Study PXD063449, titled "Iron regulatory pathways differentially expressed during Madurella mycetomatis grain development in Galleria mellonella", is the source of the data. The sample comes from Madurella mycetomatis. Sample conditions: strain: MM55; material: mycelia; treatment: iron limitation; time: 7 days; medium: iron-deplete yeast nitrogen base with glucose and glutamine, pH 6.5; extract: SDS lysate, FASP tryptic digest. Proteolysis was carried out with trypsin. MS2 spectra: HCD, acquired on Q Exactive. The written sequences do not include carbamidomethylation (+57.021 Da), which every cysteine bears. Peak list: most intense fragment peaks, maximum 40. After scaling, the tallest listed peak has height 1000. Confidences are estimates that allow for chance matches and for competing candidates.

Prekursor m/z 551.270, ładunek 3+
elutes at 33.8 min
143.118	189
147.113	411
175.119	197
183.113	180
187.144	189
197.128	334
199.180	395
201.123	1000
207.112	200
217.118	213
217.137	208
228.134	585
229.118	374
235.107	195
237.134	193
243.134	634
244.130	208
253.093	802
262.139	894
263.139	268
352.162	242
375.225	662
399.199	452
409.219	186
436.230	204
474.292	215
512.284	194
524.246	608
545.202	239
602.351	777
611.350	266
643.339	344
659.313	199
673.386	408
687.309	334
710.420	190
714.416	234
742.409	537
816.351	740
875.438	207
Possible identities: {"ATVHDYEYAGAVLDK": "99%"}
Molecular formula: C74H110N18O25
Theoretical neutral mass: 1650.7890 Da
Intensity explained: 45%
Ions assigned:
143.118	189 "unassigned"
147.113	411 "y1"
175.119	197 "unassigned"
183.113	180 "unassigned"
187.144	189 "unassigned"
197.128	334 "unassigned"
199.180	395 "unassigned"
201.123	1000 "unassigned"
207.112	200 "unassigned"
217.118	213 "unassigned"
217.137	208 "unassigned"
228.134	585 "internal GAV"
229.118	374 "unassigned"
235.107	195 "unassigned"
237.134	193 "unassigned"
243.134	634 "unassigned"
244.130	208 "y2-H2O"
253.093	802 "unassigned"
262.139	894 "y2"
263.139	268 "unassigned"
352.162	242 "internal VHD"
375.225	662 "y3"
399.199	452 "unassigned"
409.219	186 "b4"
436.230	204 "unassigned"
474.292	215 "y4"
512.284	194 "unassigned"
524.246	608 "b5"
545.202	239 "internal HDYE"
602.351	777 "y6"
611.350	266 "unassigned"
643.339	344 "unassigned"
659.313	199 "a6"
673.386	408 "y7"
687.309	334 "b6"
710.420	190 "unassigned"
714.416	234 "unassigned"
742.409	537 "unassigned"
816.351	740 "b7"
875.438	207 "unassigned"